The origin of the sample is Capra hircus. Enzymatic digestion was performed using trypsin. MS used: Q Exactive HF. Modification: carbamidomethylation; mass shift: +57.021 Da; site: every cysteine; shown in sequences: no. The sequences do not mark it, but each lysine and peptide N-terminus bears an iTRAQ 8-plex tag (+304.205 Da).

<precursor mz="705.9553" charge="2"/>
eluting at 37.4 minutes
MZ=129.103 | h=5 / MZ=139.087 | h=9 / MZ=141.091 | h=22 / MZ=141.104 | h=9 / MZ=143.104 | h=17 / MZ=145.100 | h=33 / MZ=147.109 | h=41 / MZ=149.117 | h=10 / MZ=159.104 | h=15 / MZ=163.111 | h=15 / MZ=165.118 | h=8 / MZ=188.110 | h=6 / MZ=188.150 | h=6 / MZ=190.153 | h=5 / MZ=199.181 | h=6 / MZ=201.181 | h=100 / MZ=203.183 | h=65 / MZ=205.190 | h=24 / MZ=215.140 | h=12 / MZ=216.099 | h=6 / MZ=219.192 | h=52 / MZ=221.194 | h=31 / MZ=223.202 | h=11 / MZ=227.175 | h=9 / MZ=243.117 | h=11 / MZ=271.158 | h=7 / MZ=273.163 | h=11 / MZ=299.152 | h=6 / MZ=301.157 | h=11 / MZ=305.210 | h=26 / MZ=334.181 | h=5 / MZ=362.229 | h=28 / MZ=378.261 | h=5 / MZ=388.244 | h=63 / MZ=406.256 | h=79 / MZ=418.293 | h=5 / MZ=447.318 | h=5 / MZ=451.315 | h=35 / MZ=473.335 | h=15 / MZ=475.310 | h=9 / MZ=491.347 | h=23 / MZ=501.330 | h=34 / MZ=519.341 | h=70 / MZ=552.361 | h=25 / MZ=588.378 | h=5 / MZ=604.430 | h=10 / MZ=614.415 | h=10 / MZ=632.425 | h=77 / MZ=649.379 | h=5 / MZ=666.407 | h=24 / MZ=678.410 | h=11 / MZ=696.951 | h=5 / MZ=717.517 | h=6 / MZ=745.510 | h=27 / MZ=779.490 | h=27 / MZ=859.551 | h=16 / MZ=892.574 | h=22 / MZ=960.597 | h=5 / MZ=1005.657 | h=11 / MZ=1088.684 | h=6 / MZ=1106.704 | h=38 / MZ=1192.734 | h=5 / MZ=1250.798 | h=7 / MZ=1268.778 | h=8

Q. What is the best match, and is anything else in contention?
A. TILLNTK (99%)

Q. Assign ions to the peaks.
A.
305.210 whole tag
378.261 a(1)
406.256 b(1)
451.315 y(1)
491.347 a(2)
501.330 b(2)-H2O
519.341 b(2)
552.361 y(2)
604.430 a(3)
614.415 b(3)-H2O
632.425 b(3)
649.379 y(3)-NH3
666.407 y(3)
696.951 parent-H2O^2
717.517 a(4)
745.510 b(4)
779.490 y(4)
859.551 b(5)
892.574 y(5)
960.597 b(6)
1005.657 y(6)

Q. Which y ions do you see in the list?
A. y1, y2, y3, y4, y5 and y6.

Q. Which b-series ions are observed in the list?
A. b1, b2, b3, b4, b5 and b6.

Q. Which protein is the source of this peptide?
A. Ras GTPase-activating-like protein IQGAP1 (A0A8C2SDX6), residues 1411 to 1417; number of other genes with the same peptide: 6.

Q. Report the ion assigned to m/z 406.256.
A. At m/z 406.256: b(1), corresponding to the first residue (T), charge 1+.